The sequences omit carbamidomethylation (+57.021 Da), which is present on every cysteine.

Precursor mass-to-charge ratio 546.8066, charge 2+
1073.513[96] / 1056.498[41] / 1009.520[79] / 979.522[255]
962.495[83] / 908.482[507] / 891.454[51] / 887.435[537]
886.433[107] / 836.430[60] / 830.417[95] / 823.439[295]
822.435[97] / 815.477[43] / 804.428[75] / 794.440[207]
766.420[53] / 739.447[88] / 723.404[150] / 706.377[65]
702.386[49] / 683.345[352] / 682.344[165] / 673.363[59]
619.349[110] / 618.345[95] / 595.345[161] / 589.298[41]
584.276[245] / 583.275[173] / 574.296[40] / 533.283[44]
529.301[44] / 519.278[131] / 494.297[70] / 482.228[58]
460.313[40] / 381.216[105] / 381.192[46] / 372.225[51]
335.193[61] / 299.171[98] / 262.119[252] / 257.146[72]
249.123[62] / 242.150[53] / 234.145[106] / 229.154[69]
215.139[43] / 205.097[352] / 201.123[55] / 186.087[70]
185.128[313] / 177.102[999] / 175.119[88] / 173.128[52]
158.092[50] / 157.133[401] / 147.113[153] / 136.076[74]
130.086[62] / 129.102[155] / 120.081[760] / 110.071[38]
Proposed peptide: LANAQTLFSK
Reliability: 99%
Mods: none
Elemental formula: C49H81N13O15
Theoretical neutral mass: 1091.5975 Da
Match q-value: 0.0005
Observed mass: 1091.599 Da
Residues whose order the peaks leave open: none
Fragment ions:
1073.513[96] = n/a / 1056.498[41] = n/a / 1009.520[79] = n/a / 979.522[255] = y9
962.495[83] = y9-NH3 / 908.482[507] = y8 / 891.454[51] = y8-NH3 / 887.435[537] = n/a
886.433[107] = n/a / 836.430[60] = n/a / 830.417[95] = n/a / 823.439[295] = n/a
822.435[97] = n/a / 815.477[43] = n/a / 804.428[75] = n/a / 794.440[207] = y7
766.420[53] = n/a / 739.447[88] = n/a / 723.404[150] = y6 / 706.377[65] = y6-NH3
702.386[49] = n/a / 683.345[352] = n/a / 682.344[165] = n/a / 673.363[59] = n/a
619.349[110] = n/a / 618.345[95] = n/a / 595.345[161] = y5 / 589.298[41] = n/a
584.276[245] = n/a / 583.275[173] = n/a / 574.296[40] = n/a / 533.283[44] = n/a
529.301[44] = n/a / 519.278[131] = n/a / 494.297[70] = y4 / 482.228[58] = n/a
460.313[40] = n/a / 381.216[105] = y3 / 381.192[46] = n/a / 372.225[51] = n/a
335.193[61] = n/a / 299.171[98] = b3 / 262.119[252] = n/a / 257.146[72] = n/a
249.123[62] = n/a / 242.150[53] = n/a / 234.145[106] = y2 / 229.154[69] = n/a
215.139[43] = n/a / 205.097[352] = n/a / 201.123[55] = n/a / 186.087[70] = n/a
185.128[313] = b2 / 177.102[999] = n/a / 175.119[88] = n/a / 173.128[52] = n/a
158.092[50] = n/a / 157.133[401] = a2 / 147.113[153] = y1 / 136.076[74] = n/a
130.086[62] = y1-NH3 / 129.102[155] = y1-H2O / 120.081[760] = imm(F) / 110.071[38] = n/a

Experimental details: Source organism: Nicotiana benthamiana. Sample conditions: material: leaf nuclear fractions and isolated Cajal bodies; extract: fluorescence-activated sorted nuclei and particles, crosslink reversed; method: label-free, Orbitrap Exploris 480, top20 HCD; pooled peak list. The digesting enzyme was trypsin. Charge deconvolution was applied to those fragments whose charge was readable.